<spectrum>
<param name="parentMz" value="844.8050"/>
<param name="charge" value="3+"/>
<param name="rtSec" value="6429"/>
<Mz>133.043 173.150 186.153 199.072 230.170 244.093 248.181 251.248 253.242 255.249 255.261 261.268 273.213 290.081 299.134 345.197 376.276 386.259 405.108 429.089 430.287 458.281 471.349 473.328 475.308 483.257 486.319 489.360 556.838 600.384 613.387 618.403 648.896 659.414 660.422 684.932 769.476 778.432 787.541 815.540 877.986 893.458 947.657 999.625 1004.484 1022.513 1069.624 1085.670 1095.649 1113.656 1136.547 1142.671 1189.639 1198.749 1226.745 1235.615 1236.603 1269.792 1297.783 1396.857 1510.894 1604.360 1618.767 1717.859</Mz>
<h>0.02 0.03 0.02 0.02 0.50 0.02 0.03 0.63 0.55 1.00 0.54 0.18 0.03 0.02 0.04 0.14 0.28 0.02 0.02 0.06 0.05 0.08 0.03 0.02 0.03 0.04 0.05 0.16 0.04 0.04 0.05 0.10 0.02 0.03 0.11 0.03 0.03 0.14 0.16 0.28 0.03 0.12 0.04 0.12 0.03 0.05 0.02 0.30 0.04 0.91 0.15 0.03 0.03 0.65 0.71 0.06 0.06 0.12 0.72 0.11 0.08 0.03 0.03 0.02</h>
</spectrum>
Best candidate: (tmt)-DLK(tmt)PSNLAVNEDC(cam)ELK(tmt), 0.99
PTMs: a TMT 6/10/11-plex tag on the N-terminus, a TMT 6/10/11-plex tag on K3, carbamidomethylation on C13 and a TMT 6/10/11-plex tag on K16 | Molecular formula: C101[13C]12H189N24[15N]3O35S | Calculated mass: 2531.3874 Da | Backbone bonds with an ion: 14 of 15 | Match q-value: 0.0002 | Measured neutral mass: 2531.393 Da
Fragment matches:
| m/z | ion |
|---|---|
| 133.043 | immonium C(cam) |
| 230.170 | cleaved tag |
| 244.093 | int NE |
| 290.081 | int C(cam)E |
| 299.134 | int PSN |
| 345.197 | b1 |
| 376.276 | y1 |
| 405.108 | int EDC(cam) |
| 430.287 | a2 |
| 458.281 | b2 |
| 471.349 | y2-H2O |
| 483.257 | int PSNLA |
| 489.360 | y2 |
| 618.403 | y3 |
| 778.432 | y4 |
| 787.541 | a3 |
| 815.540 | b3 |
| 877.986 | b12++ |
| 893.458 | y5 |
| 999.625 | b5 |
| 1004.484 | y6-H2O |
| 1085.670 | a6 |
| 1095.649 | b6-H2O |
| 1113.656 | b6 |
| 1136.547 | y7 |
| 1198.749 | a7 |
| 1226.745 | b7 |
| 1235.615 | y8 |
| 1269.792 | a8 |
| 1297.783 | b8 |
| 1396.857 | b9 |
| 1510.894 | b10 |
| 1717.859 | y13 |

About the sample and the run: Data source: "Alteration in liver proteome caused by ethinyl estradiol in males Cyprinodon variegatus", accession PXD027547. Organism: Cyprinodon variegatus. The sample: run type: fraction series; material: liver; sex: male; TMT mix: 5 ethinyl estradiol 100 ng/L pools and 5 solvent control (DMSO) pools; time: 7 days exposure. The digestion used trypsin. The peptides were measured on LTQ Orbitrap Elite.